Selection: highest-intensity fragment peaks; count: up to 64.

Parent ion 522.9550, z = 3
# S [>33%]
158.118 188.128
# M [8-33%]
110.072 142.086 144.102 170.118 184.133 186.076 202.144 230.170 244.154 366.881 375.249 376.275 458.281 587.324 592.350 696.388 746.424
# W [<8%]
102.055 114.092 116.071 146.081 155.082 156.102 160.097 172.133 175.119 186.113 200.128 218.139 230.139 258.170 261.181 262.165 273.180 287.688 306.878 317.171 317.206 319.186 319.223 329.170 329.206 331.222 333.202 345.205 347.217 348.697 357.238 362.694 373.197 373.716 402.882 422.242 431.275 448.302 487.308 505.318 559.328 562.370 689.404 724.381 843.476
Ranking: {"[TMT6plex]-K[Succinyl]EHPGPSEK[TMT6plex]": 0.90}
Modified residues: a TMT 6/10/11-plex tag on the N-terminus, succinylation on K1 and a TMT 6/10/11-plex tag on K9 | Chemical formula: C63[13C]8H113N15[15N]2O22 | Monoisotopic mass: 1565.8455 Da | Precursor mass error: -1.5 ppm | Matched intensity: 31% | Bond coverage: 8 of 8 | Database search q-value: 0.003 | Protein match: Triadin (Trdn, E9Q9K5) | Taxon: Mus musculus | Observed mass: 1565.843 Da | Order not fixed by the main ion series: none
Fragment assignments: 102.055 (imm. E) | 110.072 (imm. H) | 230.170 (tag ion) | 244.154 (y2-H2O(2+)) | 345.205 (y4(2+)) | 362.694 (b3(2+)) | 373.716 (y5(2+)) | 376.275 (y1) | 422.242 (y6(2+)) | 458.281 (b1) | 487.308 (y2-H2O) | 505.318 (y2) | 559.328 (a2) | 587.324 (b2) | 592.350 (y3) | 689.404 (y4) | 696.388 (a3) | 724.381 (b3) | 746.424 (y5) | 843.476 (y6)

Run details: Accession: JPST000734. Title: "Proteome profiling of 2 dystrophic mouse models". Organism of origin: Mus musculus. Proteolysis was carried out with trypsin. For these measurements the instrument was Q Exactive and fragmentation was done by HCD.